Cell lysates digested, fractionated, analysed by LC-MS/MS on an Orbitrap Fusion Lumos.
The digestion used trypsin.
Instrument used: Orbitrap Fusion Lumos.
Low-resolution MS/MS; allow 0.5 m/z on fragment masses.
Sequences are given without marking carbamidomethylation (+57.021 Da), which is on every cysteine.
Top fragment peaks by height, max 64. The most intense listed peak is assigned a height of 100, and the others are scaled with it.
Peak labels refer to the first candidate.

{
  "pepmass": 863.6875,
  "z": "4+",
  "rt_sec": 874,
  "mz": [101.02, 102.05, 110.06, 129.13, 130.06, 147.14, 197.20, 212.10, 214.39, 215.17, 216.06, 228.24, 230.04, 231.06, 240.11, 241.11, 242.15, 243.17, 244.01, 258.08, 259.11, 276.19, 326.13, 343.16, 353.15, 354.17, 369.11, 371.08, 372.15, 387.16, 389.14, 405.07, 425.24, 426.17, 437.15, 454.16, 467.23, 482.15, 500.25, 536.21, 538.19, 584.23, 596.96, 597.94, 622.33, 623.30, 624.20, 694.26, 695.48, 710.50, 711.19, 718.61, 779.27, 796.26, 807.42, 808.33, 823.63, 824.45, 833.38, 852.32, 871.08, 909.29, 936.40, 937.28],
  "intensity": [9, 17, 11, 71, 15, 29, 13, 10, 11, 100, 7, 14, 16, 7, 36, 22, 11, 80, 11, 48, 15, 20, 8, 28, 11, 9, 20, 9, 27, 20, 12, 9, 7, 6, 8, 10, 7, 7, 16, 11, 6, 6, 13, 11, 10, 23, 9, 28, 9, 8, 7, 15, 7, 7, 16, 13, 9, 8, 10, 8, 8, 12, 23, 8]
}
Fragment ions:
m/z 147.14: y_1 +K
m/z 276.19: y_2 +E
m/z 405.07: y_3 +E
m/z 536.21: y_4 +M
m/z 623.30: y_5 +S
m/z 694.26: y_6 +A
m/z 807.42: y_7 +L
m/z 936.40: y_8 +E
m/z 596.96: y_10++ +KQ
m/z 823.63: y_14++
m/z 243.17: b_2 +LE
m/z 372.15: b_3 +E
m/z 500.25: b_4 +Q
m/z 718.61: b_12++
m/z 129.13: y_1-H2O
m/z 387.16: y_3-H2O
m/z 482.15: b_4-H2O
m/z 215.17: a_2
m/z 110.06: immonium H
m/z 624.20: y_5 isotope
m/z 937.28: y_8 isotope
Peptide call: LEEQLNDLTELHQNEILNLKQELASMEEK [99%]
Precursor error: +0.6 ppm | Matched intensity: 51% | Bonds covered: 14 of 28 | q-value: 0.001 | Precursor neutral mass: 3450.721 Da | Residues the ladder does not order: L1-E2, L5-H12, Q13-E15, I16-L19, K20-Q21